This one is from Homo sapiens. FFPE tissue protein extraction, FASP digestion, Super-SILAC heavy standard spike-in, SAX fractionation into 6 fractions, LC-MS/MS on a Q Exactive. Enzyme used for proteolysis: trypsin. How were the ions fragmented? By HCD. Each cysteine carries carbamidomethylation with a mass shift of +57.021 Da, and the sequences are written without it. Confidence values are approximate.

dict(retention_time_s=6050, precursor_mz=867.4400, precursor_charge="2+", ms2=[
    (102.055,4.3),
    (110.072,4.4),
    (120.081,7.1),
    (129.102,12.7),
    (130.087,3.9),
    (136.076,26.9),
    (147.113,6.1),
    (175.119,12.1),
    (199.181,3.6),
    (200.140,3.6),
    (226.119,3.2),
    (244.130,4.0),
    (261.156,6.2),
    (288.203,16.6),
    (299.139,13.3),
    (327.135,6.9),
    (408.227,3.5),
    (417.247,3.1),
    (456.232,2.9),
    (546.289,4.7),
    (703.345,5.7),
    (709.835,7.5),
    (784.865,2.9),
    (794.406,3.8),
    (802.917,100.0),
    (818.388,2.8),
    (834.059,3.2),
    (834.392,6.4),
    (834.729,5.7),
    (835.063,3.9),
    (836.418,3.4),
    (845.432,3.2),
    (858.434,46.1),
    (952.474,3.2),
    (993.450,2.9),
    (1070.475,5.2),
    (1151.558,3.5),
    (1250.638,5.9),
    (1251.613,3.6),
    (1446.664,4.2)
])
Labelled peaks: 175.119 is y1+ +R, 288.203 is y2+ +L, 417.247 is y3+ +E, 546.289 is y4+ +E, 1151.558 is y9+, 802.917 is y13++, 1446.664 is b12+, 794.406 is y13-NH3++, 102.055 is a1+, 858.434 is precursor-H2O++, 136.076 is Imm-Y
Match: EPTRVAELYEEELR (confident)
Mods: none | Chemical formula: C75H120N20O27 | Calculated monoisotopic mass: 1732.8632 Da | Error: +1.3 ppm | From protein: Desmin (DES, P17661) | Residues: 147-160 | Taxon: Homo sapiens | Residues whose order the peaks leave open: P2-V5, A6-E10